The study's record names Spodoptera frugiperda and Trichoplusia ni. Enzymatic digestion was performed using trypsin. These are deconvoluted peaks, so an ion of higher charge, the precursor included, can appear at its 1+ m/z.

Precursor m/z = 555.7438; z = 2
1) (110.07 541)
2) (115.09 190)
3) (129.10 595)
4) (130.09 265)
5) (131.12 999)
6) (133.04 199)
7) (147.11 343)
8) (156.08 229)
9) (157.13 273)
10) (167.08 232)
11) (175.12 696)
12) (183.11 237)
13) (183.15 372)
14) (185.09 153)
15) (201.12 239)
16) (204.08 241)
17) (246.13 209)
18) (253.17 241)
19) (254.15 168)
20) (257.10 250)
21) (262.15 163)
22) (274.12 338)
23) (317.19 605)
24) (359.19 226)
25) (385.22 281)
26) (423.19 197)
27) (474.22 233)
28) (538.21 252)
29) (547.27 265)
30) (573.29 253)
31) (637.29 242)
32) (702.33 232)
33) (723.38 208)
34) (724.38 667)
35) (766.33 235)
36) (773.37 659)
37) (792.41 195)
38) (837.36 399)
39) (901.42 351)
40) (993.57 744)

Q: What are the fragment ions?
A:
mz,ion
147.11,y1 +K
423.19,y3 +M(+15.99)E
538.21,y4 +D
637.29,y5 +V
766.33,y6 +E
837.36,y7 +A
274.12,b2 +LC(+57.02)
129.10,y1-H2O
130.09,y1-NH3
359.19,y3-CH4SO
474.22,y4-CH4SO
573.29,y5-CH4SO
702.33,y6-CH4SO
773.37,y7-CH4SO
246.13,a2
133.04,imm. C(cam)

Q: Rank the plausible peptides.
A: LC(+57.02)AEVDM(+15.99)EK (prob. 99%)

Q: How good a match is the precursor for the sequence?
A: With a calculated m/z of 555.7439, the error comes to -0.2 ppm.

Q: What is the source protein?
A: non-specific serine/threonine protein kinase (LOC118272859, A0A9R0EV62, Spodoptera frugiperda), residues 142 to 150; number of other genes with the same peptide: 1.

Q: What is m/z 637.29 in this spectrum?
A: mz=637.29; ion=y5; description=the last 5 residues (VDMEK), charge 1+